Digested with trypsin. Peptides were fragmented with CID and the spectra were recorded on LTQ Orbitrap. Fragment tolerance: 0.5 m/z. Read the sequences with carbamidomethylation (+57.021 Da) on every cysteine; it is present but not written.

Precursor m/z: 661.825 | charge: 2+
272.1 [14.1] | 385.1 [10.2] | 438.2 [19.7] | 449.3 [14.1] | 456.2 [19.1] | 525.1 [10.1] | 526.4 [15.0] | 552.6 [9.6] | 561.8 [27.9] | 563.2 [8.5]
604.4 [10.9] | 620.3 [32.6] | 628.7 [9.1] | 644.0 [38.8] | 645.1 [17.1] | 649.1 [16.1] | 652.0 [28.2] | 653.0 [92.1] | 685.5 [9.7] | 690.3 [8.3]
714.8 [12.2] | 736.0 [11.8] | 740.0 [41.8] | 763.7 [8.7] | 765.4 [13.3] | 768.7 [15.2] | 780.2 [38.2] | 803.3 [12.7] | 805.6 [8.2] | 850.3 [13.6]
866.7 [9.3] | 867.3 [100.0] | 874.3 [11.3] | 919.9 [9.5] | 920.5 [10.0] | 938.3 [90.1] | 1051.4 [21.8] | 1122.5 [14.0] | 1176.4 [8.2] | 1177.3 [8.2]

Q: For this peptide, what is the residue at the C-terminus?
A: Lysine (K)

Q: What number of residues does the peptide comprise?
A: A total of 13 residues.

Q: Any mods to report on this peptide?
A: No, none to report.

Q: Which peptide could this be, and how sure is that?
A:
1) SLALASCGNSTNK, probability 99%

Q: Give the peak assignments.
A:
- 449.3: y4
- 563.2: y5
- 620.3: y6
- 780.2: y7
- 867.3: y8
- 938.3: y9
- 1051.4: y10
- 526.4: y10^2
- 1122.5: y11
- 561.8: y11^2
- 272.1: b3
- 385.1: b4
- 456.2: b5
- 874.3: b9
- 1176.4: b12
- 850.3: y8-NH3
- 438.2: b5-H2O
- 653.0: precursor-H2O^2

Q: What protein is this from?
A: Prophage P1 protein 2, mitogenic factor, cell surface lipoprotein (lp_0625, F9UL89), residues 14 to 26.